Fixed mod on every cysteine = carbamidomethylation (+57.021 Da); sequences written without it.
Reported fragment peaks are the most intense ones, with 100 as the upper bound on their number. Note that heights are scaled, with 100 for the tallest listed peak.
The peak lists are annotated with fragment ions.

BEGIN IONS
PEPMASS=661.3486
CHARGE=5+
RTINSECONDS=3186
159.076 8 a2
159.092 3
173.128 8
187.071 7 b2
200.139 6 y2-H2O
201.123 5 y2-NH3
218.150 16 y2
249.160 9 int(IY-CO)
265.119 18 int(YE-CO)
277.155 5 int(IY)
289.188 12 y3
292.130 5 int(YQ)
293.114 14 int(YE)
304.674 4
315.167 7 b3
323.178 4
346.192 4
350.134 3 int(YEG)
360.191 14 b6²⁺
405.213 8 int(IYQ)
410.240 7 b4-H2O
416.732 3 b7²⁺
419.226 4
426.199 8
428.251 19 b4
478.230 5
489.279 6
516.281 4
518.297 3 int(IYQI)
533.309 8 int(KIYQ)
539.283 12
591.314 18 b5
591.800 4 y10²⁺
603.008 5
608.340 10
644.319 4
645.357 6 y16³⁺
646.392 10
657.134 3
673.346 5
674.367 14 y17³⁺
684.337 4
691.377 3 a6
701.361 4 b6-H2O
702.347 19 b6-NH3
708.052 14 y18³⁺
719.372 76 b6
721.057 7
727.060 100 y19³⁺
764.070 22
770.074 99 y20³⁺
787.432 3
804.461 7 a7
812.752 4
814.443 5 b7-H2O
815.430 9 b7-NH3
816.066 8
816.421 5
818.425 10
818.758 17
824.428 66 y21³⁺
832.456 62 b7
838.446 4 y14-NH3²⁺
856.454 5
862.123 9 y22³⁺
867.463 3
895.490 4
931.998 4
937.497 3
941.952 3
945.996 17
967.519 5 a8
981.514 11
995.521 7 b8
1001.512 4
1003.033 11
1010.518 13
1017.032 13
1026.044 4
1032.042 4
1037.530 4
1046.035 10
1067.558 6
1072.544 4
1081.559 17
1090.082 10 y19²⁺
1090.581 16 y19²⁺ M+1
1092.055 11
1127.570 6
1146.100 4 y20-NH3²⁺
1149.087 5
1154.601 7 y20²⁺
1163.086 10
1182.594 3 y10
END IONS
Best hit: DAKIYQIYEGTSQIQRLIISRNMYEAAK
Confidence in the match: secure, 99%
Mods: none
Chemical formula: C146H236N40O45S
Mass error: -1.9 ppm
Explained intensity: 68%
Cleavages seen: 14 of 27
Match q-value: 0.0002
Protein match: Medium-chain specific acyl-CoA dehydrogenase, mitochondrial (Mcad, Q9VSA3)
Species: Drosophila melanogaster
Residues whose order the peaks leave open: D1-A2, Q13-I18, I19-E25, A27-K28

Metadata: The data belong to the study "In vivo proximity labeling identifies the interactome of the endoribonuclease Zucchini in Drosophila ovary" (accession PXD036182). Sample organism: Drosophila melanogaster. The sample: material: ovary; genotype: transgenic Zucchini-TurboID; treatment: bait: Zucchini-TurboID; extract: streptavidin-enriched biotinylated peptides. Cleaved with trypsin. Instrument used: Orbitrap Eclipse. Fragmentation used: HCD.